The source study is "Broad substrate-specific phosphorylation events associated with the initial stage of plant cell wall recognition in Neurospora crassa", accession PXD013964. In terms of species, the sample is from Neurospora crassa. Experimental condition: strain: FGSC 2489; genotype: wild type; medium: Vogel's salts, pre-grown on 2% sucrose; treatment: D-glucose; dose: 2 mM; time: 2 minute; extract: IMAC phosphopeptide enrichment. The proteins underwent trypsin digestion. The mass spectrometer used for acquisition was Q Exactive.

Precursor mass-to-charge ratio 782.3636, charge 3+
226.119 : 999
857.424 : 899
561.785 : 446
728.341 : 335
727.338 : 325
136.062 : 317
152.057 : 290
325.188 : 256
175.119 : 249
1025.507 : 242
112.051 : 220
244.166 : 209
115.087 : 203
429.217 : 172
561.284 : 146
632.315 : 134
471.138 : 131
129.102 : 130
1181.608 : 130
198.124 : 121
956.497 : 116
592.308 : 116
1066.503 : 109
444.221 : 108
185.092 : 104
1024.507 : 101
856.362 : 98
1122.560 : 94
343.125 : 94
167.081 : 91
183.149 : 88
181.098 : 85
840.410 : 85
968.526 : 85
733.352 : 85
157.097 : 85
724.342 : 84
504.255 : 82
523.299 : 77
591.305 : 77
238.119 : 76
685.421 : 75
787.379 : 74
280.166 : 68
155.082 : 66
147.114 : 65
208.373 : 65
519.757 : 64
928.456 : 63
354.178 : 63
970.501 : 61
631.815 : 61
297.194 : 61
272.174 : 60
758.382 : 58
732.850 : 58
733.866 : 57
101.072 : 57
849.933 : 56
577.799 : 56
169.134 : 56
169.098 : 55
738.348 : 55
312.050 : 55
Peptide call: VPSPAAS(+79.97)PS(+79.97)PIPQVPQQSGGQR - likely, 70% or VPS(+79.97)PAASPS(+79.97)PIPQVPQQSGGQR - unlikely, 15%
Taxon: Neurospora crassa
Neutral mass: 2344.069 Da
Interpreted peaks for the leading candidate:
101.072  imm Q
169.134  a2
175.119  y1
325.188  internal PQV
354.178  internal PQQ
429.217  y8++
504.255  y5
591.305  y11++
592.308  b7-H3PO4
632.315  y6
856.362  b9-H3PO4
857.424  y8
956.497  y9
1066.503  b11-H3PO4
1181.608  y11